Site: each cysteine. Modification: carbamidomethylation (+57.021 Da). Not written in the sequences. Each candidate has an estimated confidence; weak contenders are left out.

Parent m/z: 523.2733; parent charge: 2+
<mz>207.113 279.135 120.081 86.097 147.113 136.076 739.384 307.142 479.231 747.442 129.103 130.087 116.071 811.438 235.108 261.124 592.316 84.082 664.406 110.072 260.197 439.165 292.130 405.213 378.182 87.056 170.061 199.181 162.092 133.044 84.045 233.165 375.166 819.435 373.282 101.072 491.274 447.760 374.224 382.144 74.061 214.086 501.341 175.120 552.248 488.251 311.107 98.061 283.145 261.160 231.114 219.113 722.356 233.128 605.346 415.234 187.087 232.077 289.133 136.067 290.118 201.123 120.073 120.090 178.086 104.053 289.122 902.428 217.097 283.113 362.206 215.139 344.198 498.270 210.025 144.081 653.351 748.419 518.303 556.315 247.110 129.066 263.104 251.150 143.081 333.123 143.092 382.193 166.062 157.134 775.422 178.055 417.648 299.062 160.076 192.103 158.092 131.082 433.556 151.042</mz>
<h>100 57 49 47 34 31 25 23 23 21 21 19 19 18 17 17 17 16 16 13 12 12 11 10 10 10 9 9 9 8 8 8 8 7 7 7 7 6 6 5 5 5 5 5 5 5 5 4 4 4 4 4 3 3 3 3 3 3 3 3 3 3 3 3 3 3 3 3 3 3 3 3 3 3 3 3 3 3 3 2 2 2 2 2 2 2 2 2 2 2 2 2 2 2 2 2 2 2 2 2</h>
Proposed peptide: SFM(+15.99)YQLLK
Conf.: almost certain
Lower-ranked matches: -
Elemental formula: C49H76N10O13S; Calculated monoisotopic mass: 1044.5314 Da; Explained intensity: 52%; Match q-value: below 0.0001; Order taken from the database: S1-F2
Annotation: 207.11 [a2], 120.08 [F immonium], 86.10 [L/I immonium], 147.11 [y1], 136.08 [Y immonium], 747.44 [y6-64], 129.10 [y1-18], 130.09 [y1-17], 811.44 [y6], 235.11 [b2], 84.08 [K-17 immonium], 664.41 [y5], 260.20 [y2], 439.17 [internal M(+15.99)YQ], 405.21 [internal YQL], 84.05 [Q-17 immonium], 373.28 [y3], 101.07 [Q immonium], 491.27 [p-64(2+)], 382.14 [b3], 501.34 [y4], 552.25 [internal M(+15.99)YQL], 722.36 [b6-64], 104.05 [M immonium], 217.10 [b2-18], 518.30 [internal YQLL]

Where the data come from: The biological material was derived from Fusarium graminearum. Recorded for this sample: extract: stress granule-enriched fraction. Protease used: trypsin. Run on Q Exactive.